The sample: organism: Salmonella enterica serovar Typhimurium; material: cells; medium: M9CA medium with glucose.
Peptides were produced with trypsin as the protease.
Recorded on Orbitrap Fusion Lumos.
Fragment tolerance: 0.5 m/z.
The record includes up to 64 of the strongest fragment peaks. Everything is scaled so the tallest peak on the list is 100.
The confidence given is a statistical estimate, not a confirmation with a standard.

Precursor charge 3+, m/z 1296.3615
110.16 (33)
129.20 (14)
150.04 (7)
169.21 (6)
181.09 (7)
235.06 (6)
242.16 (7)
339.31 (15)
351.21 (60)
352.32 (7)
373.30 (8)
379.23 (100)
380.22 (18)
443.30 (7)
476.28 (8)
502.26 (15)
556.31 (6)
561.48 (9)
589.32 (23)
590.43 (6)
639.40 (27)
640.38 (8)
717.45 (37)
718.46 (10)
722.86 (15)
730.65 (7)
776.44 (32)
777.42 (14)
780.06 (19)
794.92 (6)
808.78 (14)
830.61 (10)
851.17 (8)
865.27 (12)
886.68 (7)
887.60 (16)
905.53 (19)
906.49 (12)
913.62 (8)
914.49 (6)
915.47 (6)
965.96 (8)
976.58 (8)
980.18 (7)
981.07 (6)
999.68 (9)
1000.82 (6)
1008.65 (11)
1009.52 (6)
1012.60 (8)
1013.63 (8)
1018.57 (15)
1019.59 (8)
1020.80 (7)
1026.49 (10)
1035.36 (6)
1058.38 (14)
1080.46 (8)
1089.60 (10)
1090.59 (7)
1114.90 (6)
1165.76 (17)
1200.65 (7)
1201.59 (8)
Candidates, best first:
1. GLAHPLKPVVM[+15.9949]LGNN[+0.9840]GLTEGVLAEIEQALEHHELIK | low
2. GLAHPLKPVVM[+15.9949]LGN[+0.9840]NGLTEGVLAEIEQALEHHELIK | very low
Positional isomers that this scan does not fully resolve.
Measured neutral mass: 3886.063 Da
Peak annotations (best match):
y3: 373.30
y4: 502.26
y5: 639.40
y6: 776.44
y7: 905.53
y8: 1018.57
y9: 1089.60
y13++: 794.92
y14++: 830.61
b4: 379.23
b5: 476.28
b6: 589.32
b7: 717.45
b9: 913.62
b10: 1012.60
b15++: 780.06
b16++: 808.78
b17++: 865.27
b19++: 980.18
b20++: 1008.65
b21++: 1058.38
b22++: 1114.90
y1-H2O: 129.20
y10-NH3: 1200.65
b20-H2O++: 999.68
a4: 351.21
imm. H: 110.16
b4 13C: 380.22
b6 13C: 590.43
y5 13C: 640.38
b7 13C: 718.46
y6 13C: 777.42
y7 13C: 906.49
y8 13C: 1019.59
y9 13C: 1090.59